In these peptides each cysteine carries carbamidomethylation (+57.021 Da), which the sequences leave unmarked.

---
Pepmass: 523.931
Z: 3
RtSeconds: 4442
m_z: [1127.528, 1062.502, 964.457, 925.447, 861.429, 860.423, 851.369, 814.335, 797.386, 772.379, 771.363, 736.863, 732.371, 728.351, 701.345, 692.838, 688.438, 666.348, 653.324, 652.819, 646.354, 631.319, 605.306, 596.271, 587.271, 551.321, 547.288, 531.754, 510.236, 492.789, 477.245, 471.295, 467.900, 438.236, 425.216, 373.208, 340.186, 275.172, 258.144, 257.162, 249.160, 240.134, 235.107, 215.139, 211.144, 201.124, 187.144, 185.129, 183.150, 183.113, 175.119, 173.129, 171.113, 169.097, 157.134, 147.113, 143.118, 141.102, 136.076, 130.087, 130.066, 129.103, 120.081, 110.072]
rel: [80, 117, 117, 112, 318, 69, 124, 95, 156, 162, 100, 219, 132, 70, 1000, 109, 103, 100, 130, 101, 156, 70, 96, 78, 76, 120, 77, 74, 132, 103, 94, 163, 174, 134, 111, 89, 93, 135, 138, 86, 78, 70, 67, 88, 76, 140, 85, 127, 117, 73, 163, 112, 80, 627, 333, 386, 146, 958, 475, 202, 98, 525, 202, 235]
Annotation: 110.07 (imm. H) | 129.10 (y1-H2O) | 130.09 (y1-NH3) | 136.08 (imm. Y) | 141.10 (a2) | 147.11 (y1) | 169.10 (b2) | 183.15 (int. PL-CO) | 211.14 (int. PL) | 257.16 (y2-H2O) | 258.14 (y2-NH3) | 275.17 (y2) | 340.19 (int. PLQ[+0.9840]) | 438.24 (y3) | 467.90 (y11 3+) | 477.25 (int. PLQ[+0.9840]H) | 510.24 (b9 2+) | 531.75 (y8 2+) | 551.32 (y4) | 587.27 (y9-H2O 2+) | 596.27 (y9 2+) | 605.31 (int. PLQ[+0.9840]HQ) | 652.82 (y10 2+) | 653.32 (y10 2+ 13C) | 666.35 (y5) | 692.84 (y11-NH3 2+) | 701.35 (y11 2+) | 728.35 (y12-NH3 2+) | 736.86 (y12 2+) | 797.39 (y6) | 925.45 (y7) | 1062.50 (y8)
Ranked matches:
1. PAPLQ[+0.9840]HQMDIYQK (0.99)
PTMs: deamidation on Q5 | Chemical formula: C70H108N18O21S | Calculated monoisotopic mass: 1568.7657 Da | Backbone bonds with an ion: 12 of 12 | From protein: Transketolase (TKT, P29401) | Precursor neutral mass: 1568.771 Da | Stretches of unproven order: none

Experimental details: Species of origin: Homo sapiens. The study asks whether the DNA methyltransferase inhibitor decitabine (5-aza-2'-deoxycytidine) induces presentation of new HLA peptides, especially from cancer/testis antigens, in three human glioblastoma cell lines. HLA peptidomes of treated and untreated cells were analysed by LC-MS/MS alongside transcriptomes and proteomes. Sample conditions: material: glioblastoma cell line cells. Fragmentation: HCD.